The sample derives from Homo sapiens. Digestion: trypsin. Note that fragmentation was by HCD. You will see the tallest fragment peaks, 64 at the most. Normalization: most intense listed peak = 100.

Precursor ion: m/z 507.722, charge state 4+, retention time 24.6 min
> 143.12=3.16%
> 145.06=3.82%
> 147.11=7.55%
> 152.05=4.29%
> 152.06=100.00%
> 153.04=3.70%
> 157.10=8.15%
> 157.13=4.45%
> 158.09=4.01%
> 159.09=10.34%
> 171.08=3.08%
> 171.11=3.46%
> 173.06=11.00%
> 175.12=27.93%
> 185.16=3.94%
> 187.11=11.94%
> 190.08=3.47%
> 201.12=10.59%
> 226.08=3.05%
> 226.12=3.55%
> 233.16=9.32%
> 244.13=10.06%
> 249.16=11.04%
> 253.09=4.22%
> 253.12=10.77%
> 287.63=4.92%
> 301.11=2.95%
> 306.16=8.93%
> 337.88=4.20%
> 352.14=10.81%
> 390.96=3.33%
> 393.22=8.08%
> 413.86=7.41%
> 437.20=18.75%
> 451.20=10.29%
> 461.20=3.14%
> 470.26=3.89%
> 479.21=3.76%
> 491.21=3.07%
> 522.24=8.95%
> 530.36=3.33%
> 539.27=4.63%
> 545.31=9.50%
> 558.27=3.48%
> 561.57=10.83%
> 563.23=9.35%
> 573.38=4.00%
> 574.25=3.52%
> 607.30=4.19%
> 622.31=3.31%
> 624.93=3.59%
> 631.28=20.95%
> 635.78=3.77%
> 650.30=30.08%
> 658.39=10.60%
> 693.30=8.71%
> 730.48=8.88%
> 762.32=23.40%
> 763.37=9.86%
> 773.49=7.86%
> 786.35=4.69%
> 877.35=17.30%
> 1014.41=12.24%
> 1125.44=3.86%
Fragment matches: y1 +R at 175.12, y2 +M at 306.16, y3 +M at 437.20, y4 +H at 574.25, y4^2+ at 287.63, y5 +G at 631.28, y6 +M at 762.32, y7 +D at 877.35, y8 +H at 1014.41, y10^2+ +KQ at 635.78, y11^2+ +D at 693.30, y12^2+ +W at 786.35, b1 +(+43.01)-I at 157.10, y1-NH3 at 158.09, y9-NH3 at 1125.44, y9-NH3^2+ at 563.23, int GDQ at 301.11, int QWDK at 558.27, imm(W) at 159.09
Match: (+43.01)-IGDQWDKQHDMGHMMR (prob. 99%)
Mods: carbamylation on the N-terminus
Backbone bonds with an ion: 12 of 15
Organism: Homo sapiens
Observed mass: 2026.859 Da
Residues the ladder does not order: G2-Q4, K7-Q8